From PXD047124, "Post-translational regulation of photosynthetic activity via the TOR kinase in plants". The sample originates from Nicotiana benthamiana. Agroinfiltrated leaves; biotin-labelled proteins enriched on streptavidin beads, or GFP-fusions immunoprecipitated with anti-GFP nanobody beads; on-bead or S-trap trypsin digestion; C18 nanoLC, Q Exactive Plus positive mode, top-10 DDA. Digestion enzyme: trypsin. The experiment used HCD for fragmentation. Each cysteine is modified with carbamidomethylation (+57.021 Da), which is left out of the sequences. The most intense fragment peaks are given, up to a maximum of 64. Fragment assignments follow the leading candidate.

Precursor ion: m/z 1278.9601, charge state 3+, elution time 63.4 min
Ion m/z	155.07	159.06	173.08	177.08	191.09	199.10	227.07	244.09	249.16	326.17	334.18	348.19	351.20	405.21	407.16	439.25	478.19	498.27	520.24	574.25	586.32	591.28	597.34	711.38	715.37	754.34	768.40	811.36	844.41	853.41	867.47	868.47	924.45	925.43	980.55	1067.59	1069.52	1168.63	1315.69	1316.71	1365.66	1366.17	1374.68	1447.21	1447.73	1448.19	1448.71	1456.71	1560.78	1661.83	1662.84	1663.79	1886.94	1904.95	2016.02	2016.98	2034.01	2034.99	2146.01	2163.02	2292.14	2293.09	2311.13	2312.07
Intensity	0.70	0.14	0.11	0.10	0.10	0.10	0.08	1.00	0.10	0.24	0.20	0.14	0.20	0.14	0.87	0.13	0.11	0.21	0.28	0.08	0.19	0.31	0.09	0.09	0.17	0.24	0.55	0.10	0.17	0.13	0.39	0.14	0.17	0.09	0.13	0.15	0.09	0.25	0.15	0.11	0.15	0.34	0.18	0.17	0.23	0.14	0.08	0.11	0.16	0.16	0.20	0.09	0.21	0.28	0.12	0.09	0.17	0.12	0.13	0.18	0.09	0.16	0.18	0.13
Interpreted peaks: 227.07 -> b2-NH3 | 244.09 -> b2 | 326.17 -> int PLD | 334.18 -> y3-NH3 | 348.19 -> int YIA | 351.20 -> y3 | 405.21 -> int QYI | 407.16 -> b3 | 439.25 -> int PLDL | 498.27 -> y4 | 520.24 -> b4 | 574.25 -> b5-NH3 | 586.32 -> int PLDLF | 591.28 -> b5 | 597.34 -> y5 | 711.38 -> y6 | 715.37 -> y13-NH3++ | 754.34 -> b6 | 768.40 -> y7 | 853.41 -> b7 | 867.47 -> y8 | 924.45 -> b8 | 980.55 -> y9 | 1067.59 -> y10 | 1168.63 -> y11 | 1315.69 -> y12 | 1365.66 -> y25-H2O++ | 1366.17 -> y25-NH3++ | 1374.68 -> y25++ | 1447.21 -> y26-H2O++ | 1560.78 -> y14 | 1661.83 -> y15 | 1662.84 -> y15 13C | 1886.94 -> y18-H2O | 1904.95 -> y18 | 2016.02 -> y19-H2O | 2016.98 -> y19-NH3 | 2034.01 -> y19 | 2146.01 -> y20-NH3 | 2163.02 -> y20 | 2293.09 -> y21-NH3
Rank 1: DQYIAYVAYPLDLFEEGSVTNMFTSIVGNVFGFK, probability 99%
Modified residues: none | Molecular formula: C180H260N38O53S | Theoretical neutral mass: 3833.8539 Da | Precursor error: +1.2 ppm | Matched intensity: 74% | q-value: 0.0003 | Order not fixed by the main ion series: D1-Q2, P10-F14, G17-V19, N21-M22, G32-K34